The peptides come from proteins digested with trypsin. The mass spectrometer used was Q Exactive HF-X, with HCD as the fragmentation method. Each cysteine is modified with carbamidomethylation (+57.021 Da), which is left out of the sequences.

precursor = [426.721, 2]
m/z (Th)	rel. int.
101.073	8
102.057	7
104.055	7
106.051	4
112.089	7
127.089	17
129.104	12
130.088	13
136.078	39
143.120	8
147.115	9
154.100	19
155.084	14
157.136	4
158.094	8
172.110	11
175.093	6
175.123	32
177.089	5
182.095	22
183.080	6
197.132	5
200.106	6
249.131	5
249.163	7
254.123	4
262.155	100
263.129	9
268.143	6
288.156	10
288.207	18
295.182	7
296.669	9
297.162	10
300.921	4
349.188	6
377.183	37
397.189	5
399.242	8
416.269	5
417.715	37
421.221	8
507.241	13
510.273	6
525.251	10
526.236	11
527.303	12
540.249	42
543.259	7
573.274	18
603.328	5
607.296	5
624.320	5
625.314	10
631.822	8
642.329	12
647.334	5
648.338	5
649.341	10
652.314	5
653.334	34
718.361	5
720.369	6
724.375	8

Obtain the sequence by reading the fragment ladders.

For precursor m/z 426.721 and charge 2+: neutral mass 851.427 Da.

We read the y series from the C-terminus, starting from water plus a proton (19.018):
y1 175.123: +156.105 = R
y2 262.155: +87.032 = S
y3 377.183: +115.028 = D
y4 540.249: +163.066 = Y
y5 653.334: +113.085 = L/I
y6 724.375: +71.041 = A
From the last y ion to the intact peptide (MH+): 128.06 = Q

The spectrum matches QALYDSR, whose calculated mass is 851.414 Da. The mass differences alone cannot distinguish L from I.

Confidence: almost certain
Fragment ions:
| m/z | ion |
|---|---|
| 101.073 | a1 |
| 112.089 | R-NH3 immonium |
| 136.078 | Y immonium |
| 158.094 | y1-NH3 |
| 172.110 | a2 |
| 175.123 | y1 |
| 182.095 | b2-H2O |
| 183.080 | b2-NH3 |
| 200.106 | b2 |
| 262.155 | y2 |
| 295.182 | b3-H2O |
| 377.183 | y3 |
| 417.715 | prec-H2O(2+) |
| 540.249 | y4 |
| 573.274 | b5-H2O |
| 653.334 | y5 |
| 724.375 | y6 |